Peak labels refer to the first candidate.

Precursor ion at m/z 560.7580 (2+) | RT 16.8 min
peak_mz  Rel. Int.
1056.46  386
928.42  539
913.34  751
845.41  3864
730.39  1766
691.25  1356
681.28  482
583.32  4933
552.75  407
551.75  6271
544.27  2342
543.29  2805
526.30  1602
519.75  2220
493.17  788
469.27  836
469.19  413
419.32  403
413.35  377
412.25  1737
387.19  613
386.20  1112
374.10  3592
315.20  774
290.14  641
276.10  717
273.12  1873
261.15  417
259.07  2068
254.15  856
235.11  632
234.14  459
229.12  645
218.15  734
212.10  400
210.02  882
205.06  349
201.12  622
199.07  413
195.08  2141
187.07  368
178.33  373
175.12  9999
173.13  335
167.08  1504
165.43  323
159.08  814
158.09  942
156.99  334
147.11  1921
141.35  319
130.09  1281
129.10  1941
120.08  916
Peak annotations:
147.11,y1
218.15,y2
315.20,y3
412.25,y4
469.27,y5
526.30,y6
583.32,y7
730.39,y8
845.41,y9
276.10,b2
129.10,y1-H2O
130.09,y1-NH3
201.12,y2-NH3
212.10,b2-CH4SO
259.07,b2-NH3
374.10,b3-NH3
691.25,b7-H2O
551.75,parent-H2O++
120.08,imm F
Sequence: QM[+15.9949]DFGGGPPAK, 99%
Modifications: oxidation on M2; Error: -0.4 ppm; Protein: Pre-RNA processing 21 (prp-21, G5ECL3); Location: 538-548; Taxon: Caenorhabditis elegans; Order not fixed by the main ion series: Q1-M2

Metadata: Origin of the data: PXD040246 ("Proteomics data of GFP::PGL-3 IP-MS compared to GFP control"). Species of origin: Caenorhabditis elegans. Conditions of this sample: material: embryos; treatment: heat stress (26 °C); extract: GFP-Trap immunoprecipitation. Digestion protease: trypsin. The instrument was Orbitrap Exploris 480, and the fragmentation method was HCD.